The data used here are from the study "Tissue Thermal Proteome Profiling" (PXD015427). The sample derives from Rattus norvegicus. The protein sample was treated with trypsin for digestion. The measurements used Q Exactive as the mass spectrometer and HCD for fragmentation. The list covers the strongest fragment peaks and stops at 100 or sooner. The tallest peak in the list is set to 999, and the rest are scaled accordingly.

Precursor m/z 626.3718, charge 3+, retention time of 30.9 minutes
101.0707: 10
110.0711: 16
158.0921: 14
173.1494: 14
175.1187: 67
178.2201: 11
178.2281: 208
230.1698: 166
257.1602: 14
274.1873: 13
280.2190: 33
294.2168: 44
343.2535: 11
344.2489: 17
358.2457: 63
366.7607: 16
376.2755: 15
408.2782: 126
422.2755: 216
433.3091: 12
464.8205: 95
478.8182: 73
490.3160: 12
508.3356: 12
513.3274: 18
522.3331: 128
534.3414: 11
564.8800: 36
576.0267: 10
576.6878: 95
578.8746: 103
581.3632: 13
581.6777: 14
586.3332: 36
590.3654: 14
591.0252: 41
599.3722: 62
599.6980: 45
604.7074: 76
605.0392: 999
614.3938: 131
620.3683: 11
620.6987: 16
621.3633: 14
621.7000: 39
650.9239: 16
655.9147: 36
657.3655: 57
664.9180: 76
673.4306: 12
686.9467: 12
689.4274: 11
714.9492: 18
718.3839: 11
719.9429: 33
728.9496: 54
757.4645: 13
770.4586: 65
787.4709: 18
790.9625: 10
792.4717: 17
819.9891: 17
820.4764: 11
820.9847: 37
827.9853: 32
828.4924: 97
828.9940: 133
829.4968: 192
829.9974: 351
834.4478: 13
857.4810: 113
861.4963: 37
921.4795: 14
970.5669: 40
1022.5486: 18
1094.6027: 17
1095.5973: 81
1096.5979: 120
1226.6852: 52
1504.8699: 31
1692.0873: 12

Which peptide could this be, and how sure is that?
1. [TMT6plex]-K[TMT6plex]QQISLATQM[Oxidation]VR (very high)

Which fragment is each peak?
101.0707  Imm-Q
158.0921  y1-NH3+
175.1187  y1+
230.1698  whole tag
257.1602  y2-NH3+
274.1873  y2+
294.2168  b1++
358.2457  b2++
422.2755  b3++
478.8182  b4++
513.3274  b5-H2O++
522.3331  b5++
578.8746  b6++
586.3332  y5-CH4SO+
605.0392  precursor-CH4SO+++
614.3938  b7++
620.3683  precursor-H2O+++
620.6987  precursor-NH3+++
655.9147  b8-H2O++
657.3655  y6-CH4SO+
664.9180  b8++
719.9429  b9-H2O++
728.9496  b9++
834.4478  y7+
857.4810  y8-CH4SO+
921.4795  y8+
970.5669  y9-CH4SO+
1226.6852  y11-CH4SO+